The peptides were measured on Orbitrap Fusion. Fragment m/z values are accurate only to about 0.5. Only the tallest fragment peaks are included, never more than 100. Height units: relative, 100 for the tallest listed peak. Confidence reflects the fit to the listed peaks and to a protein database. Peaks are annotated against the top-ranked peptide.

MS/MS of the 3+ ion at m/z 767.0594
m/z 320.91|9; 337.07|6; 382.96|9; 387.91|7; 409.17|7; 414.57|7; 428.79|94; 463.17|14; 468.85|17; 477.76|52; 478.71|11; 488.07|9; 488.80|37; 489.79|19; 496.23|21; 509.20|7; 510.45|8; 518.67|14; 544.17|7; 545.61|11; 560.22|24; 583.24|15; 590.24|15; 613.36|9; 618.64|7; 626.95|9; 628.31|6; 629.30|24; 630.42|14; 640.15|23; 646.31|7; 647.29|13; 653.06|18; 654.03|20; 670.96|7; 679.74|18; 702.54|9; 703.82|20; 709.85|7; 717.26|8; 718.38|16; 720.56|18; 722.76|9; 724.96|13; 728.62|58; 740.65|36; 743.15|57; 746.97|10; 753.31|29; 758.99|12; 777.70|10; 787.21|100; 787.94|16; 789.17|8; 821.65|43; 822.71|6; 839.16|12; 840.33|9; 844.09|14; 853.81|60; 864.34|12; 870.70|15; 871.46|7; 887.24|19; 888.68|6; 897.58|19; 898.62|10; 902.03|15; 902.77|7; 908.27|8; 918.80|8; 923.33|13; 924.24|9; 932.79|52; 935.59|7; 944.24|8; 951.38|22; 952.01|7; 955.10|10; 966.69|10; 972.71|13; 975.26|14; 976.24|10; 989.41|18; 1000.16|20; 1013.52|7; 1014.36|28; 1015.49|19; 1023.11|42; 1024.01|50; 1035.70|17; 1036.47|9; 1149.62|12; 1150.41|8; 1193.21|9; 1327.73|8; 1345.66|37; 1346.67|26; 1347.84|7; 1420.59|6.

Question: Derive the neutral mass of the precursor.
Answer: The m/z less the proton mass (1.00728), all multiplied by 3, is 2298.156 Da.

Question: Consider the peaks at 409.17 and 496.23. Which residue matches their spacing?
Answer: The spacing comes out at 87.06. That corresponds to serine (S), residue mass 87.03.

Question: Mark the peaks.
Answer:
  409.17 y3
  496.23 y4
  923.33 y8
  518.67 y9^2+
  1149.62 y10
  1345.66 y12
  787.21 y14^2+
  870.70 y15^2+
  1000.16 y18^2+
  560.22 b4
  902.77 b15^2+
  1327.73 y12-H2O
  821.65 y15-H3PO4^2+
  629.30 b5-H3PO4
  428.79 b7-H3PO4^2+
  583.24 b10-H3PO4^2+
  640.15 b11-H3PO4^2+
  703.82 b12-H3PO4^2+
  853.81 b15-H3PO4^2+
  932.79 b17-H3PO4^2+
  753.31 b13-H3PO4^2+ or b12^2+
  924.24 y8 iso1
  1346.67 y12 iso1

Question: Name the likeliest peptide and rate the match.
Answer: [TMT6plex]-ASGDS[Phospho]ARPVLLQVAESAYR (confident, 99%)

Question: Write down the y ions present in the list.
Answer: y3, y4, y8, y9, y10, y12, y14, y15 and y18.